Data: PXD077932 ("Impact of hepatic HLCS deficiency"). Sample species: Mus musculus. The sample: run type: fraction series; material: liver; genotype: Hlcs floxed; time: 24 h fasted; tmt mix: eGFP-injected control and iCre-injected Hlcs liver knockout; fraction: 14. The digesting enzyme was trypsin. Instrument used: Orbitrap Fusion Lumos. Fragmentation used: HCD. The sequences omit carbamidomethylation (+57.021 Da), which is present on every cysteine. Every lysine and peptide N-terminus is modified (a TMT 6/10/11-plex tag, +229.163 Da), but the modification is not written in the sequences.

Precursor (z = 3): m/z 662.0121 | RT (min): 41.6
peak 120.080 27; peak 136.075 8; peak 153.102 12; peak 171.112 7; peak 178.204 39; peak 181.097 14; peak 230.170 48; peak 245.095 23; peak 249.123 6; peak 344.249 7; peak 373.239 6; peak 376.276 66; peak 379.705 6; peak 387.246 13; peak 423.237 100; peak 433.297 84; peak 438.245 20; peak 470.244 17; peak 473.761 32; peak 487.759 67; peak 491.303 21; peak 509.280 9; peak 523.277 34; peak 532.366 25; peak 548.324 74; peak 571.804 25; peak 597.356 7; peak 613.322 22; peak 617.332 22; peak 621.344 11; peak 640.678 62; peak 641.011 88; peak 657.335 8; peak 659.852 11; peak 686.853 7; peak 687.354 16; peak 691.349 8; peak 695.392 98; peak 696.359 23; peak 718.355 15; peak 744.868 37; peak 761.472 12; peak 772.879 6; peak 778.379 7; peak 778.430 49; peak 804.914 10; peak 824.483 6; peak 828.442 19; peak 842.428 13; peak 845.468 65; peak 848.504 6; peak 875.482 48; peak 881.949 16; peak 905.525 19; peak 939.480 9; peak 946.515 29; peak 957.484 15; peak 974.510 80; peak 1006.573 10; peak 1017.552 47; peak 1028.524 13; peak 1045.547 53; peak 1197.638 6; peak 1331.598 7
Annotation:
120.08  Imm-F
230.17  cleaved tag
245.10  internal PM[Oxidation]
376.28  y1
423.24  b6 2+
438.25  y6-CH4SO 2+
470.24  y6 2+
487.76  b7 2+
491.30  y2
523.28  b8 2+
548.32  y3
571.80  b9 2+
640.68  parent-CH4SO 3+
641.01  parent-CH4SO 3+ iso1
695.39  y4
778.43  y5-CH4SO
828.44  b6-NH3
842.43  y5
845.47  b6
875.48  y6-CH4SO
939.48  y6
946.52  a7
957.48  b7-NH3
974.51  b7
1017.55  a8
1028.52  b8-NH3
1045.55  b8
Candidate: RVGTSDEAPM[Oxidation]FGDK
How sure: confident
Also possible: none
PTMs: oxidation on M10
Precursor mass error: +0.4 ppm
Matched intensity: 68%
Bonds covered: 8 of 13
Observed mass: 1983.014 Da